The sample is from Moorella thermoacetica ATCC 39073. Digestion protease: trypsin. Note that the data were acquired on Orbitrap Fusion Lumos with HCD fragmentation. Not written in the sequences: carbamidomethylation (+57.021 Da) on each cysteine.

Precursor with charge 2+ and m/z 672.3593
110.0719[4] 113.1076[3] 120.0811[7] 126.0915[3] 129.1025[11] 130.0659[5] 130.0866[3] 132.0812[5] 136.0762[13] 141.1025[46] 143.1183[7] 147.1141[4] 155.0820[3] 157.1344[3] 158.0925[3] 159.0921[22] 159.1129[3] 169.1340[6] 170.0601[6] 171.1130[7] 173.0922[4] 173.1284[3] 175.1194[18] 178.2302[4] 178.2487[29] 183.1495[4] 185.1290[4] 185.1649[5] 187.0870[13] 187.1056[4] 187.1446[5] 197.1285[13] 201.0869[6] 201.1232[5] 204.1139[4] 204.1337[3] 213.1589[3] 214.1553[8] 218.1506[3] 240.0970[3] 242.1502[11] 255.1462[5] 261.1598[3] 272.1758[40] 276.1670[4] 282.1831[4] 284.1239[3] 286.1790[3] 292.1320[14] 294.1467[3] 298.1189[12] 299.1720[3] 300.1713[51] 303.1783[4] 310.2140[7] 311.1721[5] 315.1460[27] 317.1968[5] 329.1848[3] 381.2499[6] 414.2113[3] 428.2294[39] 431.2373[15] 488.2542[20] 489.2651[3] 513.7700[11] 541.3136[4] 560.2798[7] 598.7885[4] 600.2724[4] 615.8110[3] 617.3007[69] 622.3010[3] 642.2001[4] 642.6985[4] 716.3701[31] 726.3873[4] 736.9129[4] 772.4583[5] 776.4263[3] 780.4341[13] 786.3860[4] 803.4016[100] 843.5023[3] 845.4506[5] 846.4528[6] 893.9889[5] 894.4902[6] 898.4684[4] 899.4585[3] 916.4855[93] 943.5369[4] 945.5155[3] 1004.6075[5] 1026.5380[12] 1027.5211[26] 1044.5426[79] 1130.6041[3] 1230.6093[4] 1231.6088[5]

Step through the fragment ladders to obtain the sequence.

Since the precursor at m/z 672.3593 has charge 2+, its neutral mass is 1342.704 Da.

The y series goes from the C-terminus, and its starting value is water plus a proton (19.018):
y1 175.1194: +156.1016 = R
y2 303.1783: +128.0589 = Q
y3 431.2373: +128.0590 = Q
y4 560.2798: +129.0425 = E
y5 617.3007: +57.0209 = G
y6 716.3701: +99.0694 = V
y7 803.4016: +87.0315 = S
y8 916.4855: +113.0839 = L/I
y9 1044.5426: +128.0571 = Q
From: last y ion; to: whole peptide (MH+); difference: 299.17 = a gap, perhaps L/I + W

Reading from the N-terminal end, the b series starts at a proton (1.007):
b2 300.1713: +299.1640 = a gap, perhaps L/I + W
b3 428.2294: +128.0581 = Q
b4 541.3136: +113.0842 = L/I

Sequence with mass gaps: (299.1640 Da)QLSVGEQQR. Read L as L or I.

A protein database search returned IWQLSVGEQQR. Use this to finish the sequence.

299.1640 Da is IW, whose residues add up to 299.163.
Peptide mass: 1342.699 Da (calculated).

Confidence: 99%
Fragment ions:
| m/z | ion |
|---|---|
| 158.0925 | y(1)-NH3 |
| 159.0921 | imm W |
| 173.1284 | int. LS-CO |
| 175.1194 | y(1) |
| 201.1232 | int. LS |
| 214.1553 | int. QL-CO |
| 242.1502 | int. QL |
| 272.1758 | a(2) |
| 300.1713 | b(2) |
| 303.1783 | y(2) |
| 311.1721 | int. QLS-H2O |
| 315.1460 | int. WQ |
| 329.1848 | int. QLS |
| 414.2113 | y(3)-NH3 |
| 428.2294 | b(3) |
| 431.2373 | y(3) |
| 513.7700 | y(9)-H2O^2+ |
| 541.3136 | b(4) |
| 560.2798 | y(4) |
| 600.2724 | y(5)-NH3 |
| 615.8110 | y(10)^2+ |
| 617.3007 | y(5) |
| 716.3701 | y(6) |
| 803.4016 | y(7) |
| 898.4684 | y(8)-H2O |
| 899.4585 | y(8)-NH3 |
| 916.4855 | y(8) |
| 1026.5380 | y(9)-H2O |
| 1027.5211 | y(9)-NH3 |
| 1044.5426 | y(9) |